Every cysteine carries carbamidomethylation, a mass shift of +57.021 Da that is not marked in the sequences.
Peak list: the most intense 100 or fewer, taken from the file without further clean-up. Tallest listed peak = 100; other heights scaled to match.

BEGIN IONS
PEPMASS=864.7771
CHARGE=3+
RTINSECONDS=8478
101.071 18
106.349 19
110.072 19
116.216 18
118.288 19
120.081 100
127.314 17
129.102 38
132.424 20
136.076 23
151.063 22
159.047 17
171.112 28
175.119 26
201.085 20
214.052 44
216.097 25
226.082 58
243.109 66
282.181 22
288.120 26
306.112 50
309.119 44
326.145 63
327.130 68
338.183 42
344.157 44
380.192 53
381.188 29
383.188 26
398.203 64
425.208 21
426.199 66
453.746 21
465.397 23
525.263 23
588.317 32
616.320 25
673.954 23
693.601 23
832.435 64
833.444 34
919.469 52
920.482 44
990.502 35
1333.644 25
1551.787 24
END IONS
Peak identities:
- 175.119: y1
- 338.183: y2
- 588.317: y4
- 832.435: y6
- 919.469: y7
- 990.502: y8
- 1333.644: y11
- 1551.787: y13
- 243.109: b2
- 344.157: b3
- 226.082: b2-NH3
- 326.145: b3-H2O
- 327.130: b3-NH3
- 425.208: b4-H2O
- 426.199: b4-NH3
- 525.263: b5-NH3
- 101.071: a1
- 171.112: internal VA
- 201.085: internal AE
- 216.097: internal NT
- 288.120: internal AES
- 110.072: Imm-H
- 120.081: Imm-F
- 136.076: Imm-Y
- 833.444: y6 isotope
Candidate: QNTVVAESLVFATNQASPFHIYR
Posterior probability: 0.90
Modifications: none | Calculated mass: 2591.3132 Da | Error: -1.5 ppm | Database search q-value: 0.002 | Order not shown by the fragments: Q1-N2, V4-V10, F11-A12, T13-Q15, P18-F19, H20-I21

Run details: The sample was taken from Saccharomycopsis capsularis. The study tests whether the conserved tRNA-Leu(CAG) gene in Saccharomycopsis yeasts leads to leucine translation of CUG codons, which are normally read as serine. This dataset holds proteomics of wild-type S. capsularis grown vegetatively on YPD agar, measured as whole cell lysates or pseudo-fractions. Cells scraped from plates, lysed and digested with LysC/trypsin using Preomics iST kit, with or without iST column fractionation; C18 nanoLC (60 or 180 min gradient) on Q Exactive, data-dependent top-12 HCD. Sample conditions: strain: NRRL Y-17639; genotype: wild type; material: cells; medium: YPD agar; time: vegetative growth, 3 days. The proteins underwent trypsin digestion. The peptide ions were fragmented by HCD; the mass spectrometer was Q Exactive.